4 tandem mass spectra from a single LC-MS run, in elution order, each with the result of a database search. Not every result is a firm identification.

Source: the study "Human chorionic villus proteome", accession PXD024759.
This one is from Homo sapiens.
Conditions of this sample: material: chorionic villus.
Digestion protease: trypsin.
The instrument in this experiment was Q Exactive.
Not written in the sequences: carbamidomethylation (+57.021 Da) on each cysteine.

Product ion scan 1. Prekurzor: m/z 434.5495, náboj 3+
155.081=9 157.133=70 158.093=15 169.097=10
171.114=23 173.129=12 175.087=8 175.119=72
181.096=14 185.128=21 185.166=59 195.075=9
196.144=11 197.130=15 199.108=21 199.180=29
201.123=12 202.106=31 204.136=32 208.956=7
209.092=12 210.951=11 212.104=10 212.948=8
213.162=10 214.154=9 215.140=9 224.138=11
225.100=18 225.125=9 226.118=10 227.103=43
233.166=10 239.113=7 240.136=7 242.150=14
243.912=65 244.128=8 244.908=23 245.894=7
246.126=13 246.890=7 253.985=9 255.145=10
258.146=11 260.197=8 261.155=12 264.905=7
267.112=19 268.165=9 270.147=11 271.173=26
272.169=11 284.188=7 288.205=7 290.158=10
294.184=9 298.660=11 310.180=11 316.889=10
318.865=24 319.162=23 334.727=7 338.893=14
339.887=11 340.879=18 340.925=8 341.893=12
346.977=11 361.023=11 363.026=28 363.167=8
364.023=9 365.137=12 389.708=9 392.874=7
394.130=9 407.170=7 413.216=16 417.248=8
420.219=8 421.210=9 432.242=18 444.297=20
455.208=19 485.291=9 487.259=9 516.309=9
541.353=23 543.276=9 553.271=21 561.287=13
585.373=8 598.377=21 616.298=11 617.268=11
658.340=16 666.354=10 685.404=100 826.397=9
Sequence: IQTSGEPDVAER, 60%
Labelled peaks:
m/z 158.093: y1-NH3
m/z 175.119: y1
m/z 214.154: a2
m/z 224.138: b2-H2O
m/z 225.125: b2-NH3
m/z 242.150: b2
m/z 487.259: b5
m/z 616.298: b6

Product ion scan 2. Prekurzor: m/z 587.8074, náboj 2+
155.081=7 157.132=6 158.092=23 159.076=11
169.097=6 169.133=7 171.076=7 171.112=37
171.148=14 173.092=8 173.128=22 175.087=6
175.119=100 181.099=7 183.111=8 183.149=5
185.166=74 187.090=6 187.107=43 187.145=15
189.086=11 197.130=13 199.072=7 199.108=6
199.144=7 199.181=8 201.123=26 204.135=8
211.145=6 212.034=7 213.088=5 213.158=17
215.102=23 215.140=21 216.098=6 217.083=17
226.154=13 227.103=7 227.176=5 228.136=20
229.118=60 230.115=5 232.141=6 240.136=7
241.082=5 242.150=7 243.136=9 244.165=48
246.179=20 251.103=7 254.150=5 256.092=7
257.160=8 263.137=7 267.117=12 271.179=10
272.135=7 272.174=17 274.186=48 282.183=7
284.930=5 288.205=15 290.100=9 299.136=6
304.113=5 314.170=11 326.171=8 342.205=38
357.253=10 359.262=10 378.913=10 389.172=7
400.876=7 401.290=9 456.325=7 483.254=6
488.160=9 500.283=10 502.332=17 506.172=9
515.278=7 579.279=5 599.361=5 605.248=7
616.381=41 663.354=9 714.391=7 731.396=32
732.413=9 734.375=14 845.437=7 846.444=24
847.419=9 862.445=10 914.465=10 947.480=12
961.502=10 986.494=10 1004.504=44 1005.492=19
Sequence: GLGTDDNTLIR, 99%
Labelled peaks:
m/z 158.092: y1-NH3
m/z 171.112: b2
m/z 175.119: y1
m/z 228.136: b3
m/z 271.179: y2-NH3
m/z 288.205: y2
m/z 401.290: y3
m/z 502.332: y4
m/z 599.361: y5-NH3
m/z 616.381: y5
m/z 714.391: y6-NH3
m/z 731.396: y6
m/z 846.444: y7
m/z 947.480: y8
m/z 986.494: y9-H2O
m/z 1004.504: y9

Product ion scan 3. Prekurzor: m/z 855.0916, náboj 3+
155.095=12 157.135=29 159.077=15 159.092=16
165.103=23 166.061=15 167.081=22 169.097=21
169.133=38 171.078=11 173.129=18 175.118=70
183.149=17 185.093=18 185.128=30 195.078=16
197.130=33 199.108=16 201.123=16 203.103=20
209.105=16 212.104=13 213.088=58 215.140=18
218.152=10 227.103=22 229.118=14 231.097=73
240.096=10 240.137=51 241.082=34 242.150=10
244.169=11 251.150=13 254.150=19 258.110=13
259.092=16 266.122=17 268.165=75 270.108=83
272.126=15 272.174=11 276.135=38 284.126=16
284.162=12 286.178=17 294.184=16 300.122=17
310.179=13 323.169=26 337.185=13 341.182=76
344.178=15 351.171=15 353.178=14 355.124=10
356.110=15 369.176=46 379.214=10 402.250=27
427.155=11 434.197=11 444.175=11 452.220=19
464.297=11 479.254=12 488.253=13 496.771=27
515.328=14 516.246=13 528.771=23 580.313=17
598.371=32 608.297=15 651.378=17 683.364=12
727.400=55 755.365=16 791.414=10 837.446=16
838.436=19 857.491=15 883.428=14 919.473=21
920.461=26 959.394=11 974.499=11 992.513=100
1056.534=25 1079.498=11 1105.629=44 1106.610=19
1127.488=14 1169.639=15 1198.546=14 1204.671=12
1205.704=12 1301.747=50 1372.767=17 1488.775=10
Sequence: [-17.0265]-QKPDGVFQEDAPVIHQEM[+15.9949]IGGLR, 99%
Labelled peaks:
m/z 169.097: b3++
m/z 175.118: y1
m/z 240.137: b2
m/z 323.169: y6-NH3++
m/z 337.185: b3
m/z 402.250: y4
m/z 434.197: b4-H2O
m/z 452.220: b4
m/z 496.771: y9-CH4SO++
m/z 515.328: y5
m/z 528.771: y9++
m/z 580.313: a6
m/z 598.371: y6-CH4SO
m/z 608.297: b6
m/z 683.364: y12++
m/z 755.365: b7
m/z 791.414: y7
m/z 883.428: b8
m/z 919.473: y8
m/z 1056.534: y9
m/z 1127.488: b10
m/z 1198.546: b11
m/z 1372.767: y13-CH4SO

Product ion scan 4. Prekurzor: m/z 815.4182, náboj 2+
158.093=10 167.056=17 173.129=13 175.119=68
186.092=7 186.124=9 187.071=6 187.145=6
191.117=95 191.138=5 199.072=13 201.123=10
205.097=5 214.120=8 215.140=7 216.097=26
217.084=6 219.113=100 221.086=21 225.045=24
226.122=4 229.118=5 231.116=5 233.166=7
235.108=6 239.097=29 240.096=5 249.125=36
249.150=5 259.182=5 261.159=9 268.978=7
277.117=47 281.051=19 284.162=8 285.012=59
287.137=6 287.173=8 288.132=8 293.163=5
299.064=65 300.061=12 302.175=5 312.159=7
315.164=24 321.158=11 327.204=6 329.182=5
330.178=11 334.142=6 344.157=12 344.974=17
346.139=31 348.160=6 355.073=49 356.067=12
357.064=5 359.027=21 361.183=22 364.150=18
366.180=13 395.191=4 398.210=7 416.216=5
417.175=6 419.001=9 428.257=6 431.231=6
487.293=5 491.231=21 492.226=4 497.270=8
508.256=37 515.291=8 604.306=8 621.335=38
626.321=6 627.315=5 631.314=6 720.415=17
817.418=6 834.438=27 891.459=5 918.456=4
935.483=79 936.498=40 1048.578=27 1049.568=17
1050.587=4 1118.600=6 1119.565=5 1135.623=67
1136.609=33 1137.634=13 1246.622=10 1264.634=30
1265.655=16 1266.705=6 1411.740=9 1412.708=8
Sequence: FAFESITNVIFGER, 99%
Labelled peaks:
m/z 158.093: y1-NH3
m/z 173.129: internal SI-CO
m/z 175.119: y1
m/z 186.124: internal NV-CO
m/z 187.071: internal GE
m/z 187.145: internal IT-CO
m/z 191.117: a2
m/z 199.072: internal ES-H2O
m/z 201.123: internal SI
m/z 205.097: internal FG
m/z 214.120: internal NV
m/z 215.140: internal IT
m/z 216.097: internal TN
m/z 217.084: internal ES
m/z 219.113: b2
m/z 233.166: internal IF-CO
m/z 249.125: internal FE-CO
m/z 261.159: internal IF
m/z 277.117: internal FE
m/z 287.137: y2-NH3
m/z 315.164: internal TNV
m/z 327.204: internal NVI
m/z 329.182: internal ITN
m/z 334.142: internal FGE
m/z 344.157: y3-NH3
m/z 346.139: internal FES-H2O
m/z 361.183: y3
m/z 364.150: internal FES
m/z 366.180: b3
m/z 416.216: internal SITN
m/z 491.231: y4-NH3
m/z 508.256: y4
m/z 604.306: y5-NH3
m/z 621.335: y5
m/z 720.415: y6
m/z 817.418: y7-NH3
m/z 834.438: y7
m/z 918.456: y8-NH3
m/z 935.483: y8
m/z 1048.578: y9
m/z 1118.600: y10-NH3
m/z 1135.623: y10
m/z 1246.622: y11-H2O
m/z 1264.634: y11
m/z 1411.740: y12